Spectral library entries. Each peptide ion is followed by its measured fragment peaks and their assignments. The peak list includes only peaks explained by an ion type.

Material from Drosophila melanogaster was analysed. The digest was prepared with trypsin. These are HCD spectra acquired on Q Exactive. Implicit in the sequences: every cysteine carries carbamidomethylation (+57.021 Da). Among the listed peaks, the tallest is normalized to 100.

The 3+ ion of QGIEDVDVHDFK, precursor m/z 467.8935
101.071(17) "a1" / 102.055(13) "E immonium" / 110.072(45) "H immonium"
120.081(100) "F immonium" / 129.102(44) "y1-H2O" / 130.086(28) "y1-NH3"
143.118(19) "internal GI-CO" / 147.113(35) "y1" / 168.077(18) "b2-H2O"
169.061(10) "b2-NH3" / 171.113(10) "internal GI" / 186.087(6) "b2"
187.108(25) "internal DV-CO" / 215.103(7) "internal DV" / 237.134(7) "internal VH"
245.077(6) "internal ED" / 253.093(38) "internal HD" / 294.181(33) "y2"
352.163(15) "internal DVH" / 409.206(9) "y3" / 410.204(11) "b4-H2O"
525.229(21) "b5-H2O" / 546.266(16) "y4" / 645.335(6) "y5"
760.367(8) "y6"
Confidence: confident, 99%

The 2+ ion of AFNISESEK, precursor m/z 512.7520
102.056(6) "E immonium" / 120.081(100) "F immonium" / 129.103(27) "y1-H2O"
130.087(9) "y1-NH3" / 147.113(17) "y1" / 191.118(43) "a2"
200.139(13) "internal NI-CO" / 217.082(9) "internal SE" / 219.113(6) "b2"
228.135(8) "internal NI" / 258.144(6) "y2-H2O" / 262.119(4) "internal FN"
333.158(4) "b3" / 363.187(14) "y3" / 492.228(6) "y4"
579.262(20) "y5" / 692.351(4) "y6" / 806.385(7) "y7"
Confidence: confident, 99%

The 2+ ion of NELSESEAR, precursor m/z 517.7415
102.056(40) "E immonium" / 158.093(24) "y1-NH3" / 175.119(100) "y1"
216.098(69) "a2" / 226.082(30) "b2-H2O" / 229.131(20) "y2-NH3"
244.094(43) "b2" / 246.155(50) "y2" / 287.134(12) "y5-H2O++"
340.150(12) "b3-NH3" / 357.178(9) "b3" / 462.231(37) "y4"
591.272(21) "y5" / 678.306(87) "y6" / 791.386(60) "y7"
Confidence: confident, 99%

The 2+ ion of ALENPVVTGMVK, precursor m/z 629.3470
102.055(13) "E immonium" / 129.102(100) "y1-H2O" / 130.086(23) "y1-NH3"
147.113(24) "y1" / 157.133(52) "a2" / 185.128(27) "b2"
240.132(5) "internal VTG-H2O" / 246.181(13) "y2" / 258.145(6) "internal VTG"
290.116(9) "internal TGM" / 296.196(5) "internal PVV" / 434.243(7) "y4"
535.295(15) "y5" / 585.305(6) "internal PVVTGM" / 634.357(15) "y6"
733.431(5) "y7" / 830.476(14) "y8"
Confidence: confident, 99%

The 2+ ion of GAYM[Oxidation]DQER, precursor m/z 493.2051
101.071(27) "a2" / 112.087(5) "R-NH3 immonium" / 129.066(7) "b2"
136.076(100) "Y immonium" / 158.092(11) "y1-NH3" / 175.119(48) "y1"
286.149(8) "y2-H2O" / 304.159(8) "y2" / 432.220(19) "y3"
547.246(19) "y4" / 694.280(8) "y5" / 793.346(12) "y6-CH4SO"
Confidence: confident, 99%

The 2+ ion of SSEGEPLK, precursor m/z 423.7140
102.055(78) "E immonium" / 129.102(53) "y1-H2O" / 130.086(29) "y1-NH3"
147.076(66) "a2" / 147.113(63) "y1" / 157.061(13) "b2-H2O"
159.076(3) "internal EG-CO" / 169.060(7) "internal EG-H2O" / 175.072(23) "b2"
183.149(46) "internal PL-CO" / 187.071(12) "internal EG" / 189.087(16) "internal SE-CO"
199.072(8) "internal SE-H2O" / 211.144(25) "internal PL" / 217.082(10) "internal SE"
227.103(8) "internal EP" / 242.187(5) "y2-H2O" / 256.091(3) "internal SEG-H2O"
260.196(22) "y2" / 274.103(4) "internal SEG" / 284.124(11) "internal GEP"
286.103(5) "b3-H2O" / 298.105(4) "internal EGE-H2O" / 316.114(4) "internal EGE"
339.238(5) "y3-H2O" / 343.126(3) "b4-H2O" / 357.249(100) "y3"
468.282(5) "y4-H2O" / 543.314(28) "y5" / 654.349(12) "y6-H2O"
672.357(15) "y6" / 759.382(8) "y7"
Confidence: confident, 99%